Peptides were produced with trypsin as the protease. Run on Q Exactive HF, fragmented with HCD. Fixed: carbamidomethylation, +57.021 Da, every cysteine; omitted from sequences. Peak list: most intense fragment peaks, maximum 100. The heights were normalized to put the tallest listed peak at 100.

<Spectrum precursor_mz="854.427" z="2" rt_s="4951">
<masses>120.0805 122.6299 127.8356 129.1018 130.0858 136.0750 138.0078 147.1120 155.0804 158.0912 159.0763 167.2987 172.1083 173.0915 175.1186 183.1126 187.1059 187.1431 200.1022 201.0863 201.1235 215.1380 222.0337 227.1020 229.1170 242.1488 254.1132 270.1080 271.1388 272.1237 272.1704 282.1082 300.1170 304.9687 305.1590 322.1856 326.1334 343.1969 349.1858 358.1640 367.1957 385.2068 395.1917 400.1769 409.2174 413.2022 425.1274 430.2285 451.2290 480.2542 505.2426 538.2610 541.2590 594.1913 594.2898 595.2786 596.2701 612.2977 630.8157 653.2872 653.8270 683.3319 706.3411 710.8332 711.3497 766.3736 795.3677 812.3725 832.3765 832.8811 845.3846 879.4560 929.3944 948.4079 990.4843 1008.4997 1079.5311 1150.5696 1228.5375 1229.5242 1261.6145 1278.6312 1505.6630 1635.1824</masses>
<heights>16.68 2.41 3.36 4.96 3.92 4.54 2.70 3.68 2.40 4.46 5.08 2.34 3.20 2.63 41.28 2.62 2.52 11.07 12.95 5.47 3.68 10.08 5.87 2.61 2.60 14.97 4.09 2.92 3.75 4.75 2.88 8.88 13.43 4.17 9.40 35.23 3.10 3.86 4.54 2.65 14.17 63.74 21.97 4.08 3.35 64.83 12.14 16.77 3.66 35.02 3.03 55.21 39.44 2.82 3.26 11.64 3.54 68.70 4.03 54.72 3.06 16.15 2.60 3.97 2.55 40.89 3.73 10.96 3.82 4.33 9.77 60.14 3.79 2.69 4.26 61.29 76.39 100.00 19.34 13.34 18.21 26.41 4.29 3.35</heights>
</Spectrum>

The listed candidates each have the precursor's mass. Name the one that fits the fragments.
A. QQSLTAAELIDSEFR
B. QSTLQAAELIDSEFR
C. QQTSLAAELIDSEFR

The answer is B.

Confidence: 0.99
Peak identities: 1150.5696: y10 | 1079.5311: y9 | 612.2977: b6-NH3 | 413.2022: b4-NH3 | 385.2068: internal-AAEL | 1008.4997: y8 | 879.4560: y7 | 538.2610: y4 | 653.2872: y5 | 175.1186: y1 | 766.3736: y6 | 541.2590: b5-NH3 | 322.1856: y2 | 1278.6312: y11 | 1261.6145: y11-NH3 | 430.2285: b4 | 120.0805: immonium F | 683.3319: b7-NH3 | 242.1488: internal-LQ | 300.1170: b3-NH3 | 200.1022: internal-QA | 187.1431: internal-TL-CO | 812.3725: b8-NH3 | 215.1380: internal-TL | 305.1590: y2-NH3 | 201.0863: internal-AE | 272.1237: internal-AAE | 158.0912: y1-NH3 | 990.4843: y8-H2O | 254.1132: internal-AAE-H2O | 630.8157: y11-H2O++ | 343.1969: internal-TLQ | 271.1388: internal-QAA | 201.1235: internal-ID-CO | 451.2290: y3 | 172.1083: internal-QA-CO | 173.0915: internal-AE-CO | 229.1170: internal-ID